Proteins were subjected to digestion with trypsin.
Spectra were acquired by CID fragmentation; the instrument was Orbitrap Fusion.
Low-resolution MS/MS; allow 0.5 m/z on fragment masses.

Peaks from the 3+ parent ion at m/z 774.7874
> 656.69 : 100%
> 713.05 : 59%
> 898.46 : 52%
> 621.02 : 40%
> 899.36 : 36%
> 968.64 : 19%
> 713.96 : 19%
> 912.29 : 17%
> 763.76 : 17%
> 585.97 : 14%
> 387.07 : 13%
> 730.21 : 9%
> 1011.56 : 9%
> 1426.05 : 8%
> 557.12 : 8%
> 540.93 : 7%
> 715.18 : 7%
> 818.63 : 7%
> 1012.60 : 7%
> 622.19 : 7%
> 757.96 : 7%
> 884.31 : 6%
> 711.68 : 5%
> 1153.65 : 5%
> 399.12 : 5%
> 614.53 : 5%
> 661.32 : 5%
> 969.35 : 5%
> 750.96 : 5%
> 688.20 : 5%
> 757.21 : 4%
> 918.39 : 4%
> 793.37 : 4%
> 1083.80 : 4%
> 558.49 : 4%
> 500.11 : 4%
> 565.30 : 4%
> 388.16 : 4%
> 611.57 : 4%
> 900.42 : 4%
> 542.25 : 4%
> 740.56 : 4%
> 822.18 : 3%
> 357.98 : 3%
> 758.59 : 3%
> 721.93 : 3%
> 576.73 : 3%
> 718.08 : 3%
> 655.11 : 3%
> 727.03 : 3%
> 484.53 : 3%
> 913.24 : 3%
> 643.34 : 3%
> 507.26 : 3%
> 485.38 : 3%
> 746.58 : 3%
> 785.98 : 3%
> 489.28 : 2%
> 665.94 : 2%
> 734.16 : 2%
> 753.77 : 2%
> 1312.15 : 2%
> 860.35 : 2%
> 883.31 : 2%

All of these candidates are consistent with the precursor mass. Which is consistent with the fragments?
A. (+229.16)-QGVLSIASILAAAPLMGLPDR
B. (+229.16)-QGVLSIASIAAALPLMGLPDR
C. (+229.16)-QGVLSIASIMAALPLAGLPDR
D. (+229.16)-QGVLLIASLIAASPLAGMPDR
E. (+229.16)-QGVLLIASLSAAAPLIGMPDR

B.

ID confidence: 99%
What each peak is:
ion	m/z
b12^2+	656.69
y14^2+ or b13^2+	713.05
y8 or b7	898.46
b11^2+	621.02
b18^2+	968.64
b17^2+	912.29
y3	387.07
y9	1011.56
y5	557.12
y9 isotope	1012.60
y11	1153.65
y6	688.20
y4	500.11
y3 isotope	388.16